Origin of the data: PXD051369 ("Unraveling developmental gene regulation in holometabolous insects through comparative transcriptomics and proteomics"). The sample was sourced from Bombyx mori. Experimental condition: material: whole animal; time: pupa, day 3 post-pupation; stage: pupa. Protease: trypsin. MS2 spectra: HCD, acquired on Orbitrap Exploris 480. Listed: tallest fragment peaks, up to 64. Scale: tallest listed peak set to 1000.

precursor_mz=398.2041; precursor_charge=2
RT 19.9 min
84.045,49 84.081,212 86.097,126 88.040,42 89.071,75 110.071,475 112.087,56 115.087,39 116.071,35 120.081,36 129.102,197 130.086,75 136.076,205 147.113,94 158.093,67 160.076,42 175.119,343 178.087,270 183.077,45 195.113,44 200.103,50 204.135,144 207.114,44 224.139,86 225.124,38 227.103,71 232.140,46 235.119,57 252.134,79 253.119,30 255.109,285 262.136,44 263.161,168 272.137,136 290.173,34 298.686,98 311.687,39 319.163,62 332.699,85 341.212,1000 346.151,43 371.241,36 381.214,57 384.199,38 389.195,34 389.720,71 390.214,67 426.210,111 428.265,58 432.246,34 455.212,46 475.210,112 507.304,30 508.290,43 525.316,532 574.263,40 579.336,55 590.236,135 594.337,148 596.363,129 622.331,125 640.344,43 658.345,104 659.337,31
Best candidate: HPEIN(deam)GK, probability 90%
Calculated monoisotopic mass: 794.3923 Da | Error: +1.7 ppm | Share of listed intensity explained: 24% | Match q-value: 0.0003 | Precursor neutral mass: 794.394 Da | Stretches of unproven order: none
Peak identities:
84.045,49 [imm. E-18] 84.081,212 [imm. K-17] 86.097,126 [imm. L/I] 88.040,42 [unknown] 89.071,75 [unknown] 110.071,475 [imm. H] 112.087,56 [unknown] 115.087,39 [unknown] 116.071,35 [unknown] 120.081,36 [unknown] 129.102,197 [y1-18] 130.086,75 [y1-17] 136.076,205 [unknown] 147.113,94 [y1] 158.093,67 [unknown] 160.076,42 [unknown] 175.119,343 [unknown] 178.087,270 [unknown] 183.077,45 [unknown] 195.113,44 [unknown] 200.103,50 [unknown] 204.135,144 [y2] 207.114,44 [unknown] 224.139,86 [unknown] 225.124,38 [unknown] 227.103,71 [unknown] 232.140,46 [unknown] 235.119,57 [b2] 252.134,79 [unknown] 253.119,30 [unknown] 255.109,285 [unknown] 262.136,44 [unknown] 263.161,168 [unknown] 272.137,136 [unknown] 290.173,34 [unknown] 298.686,98 [unknown] 311.687,39 [unknown] 319.163,62 [y3] 332.699,85 [unknown] 341.212,1000 [unknown] 346.151,43 [b3-18] 371.241,36 [unknown] 381.214,57 [unknown] 384.199,38 [unknown] 389.195,34 [prec-18(2+)] 389.720,71 [unknown] 390.214,67 [unknown] 426.210,111 [unknown] 428.265,58 [unknown] 432.246,34 [y4] 455.212,46 [unknown] 475.210,112 [unknown] 507.304,30 [unknown] 508.290,43 [unknown] 525.316,532 [unknown] 574.263,40 [b5-18] 579.336,55 [unknown] 590.236,135 [unknown] 594.337,148 [unknown] 596.363,129 [unknown] 622.331,125 [unknown] 640.344,43 [unknown] 658.345,104 [y6] 659.337,31 [unknown]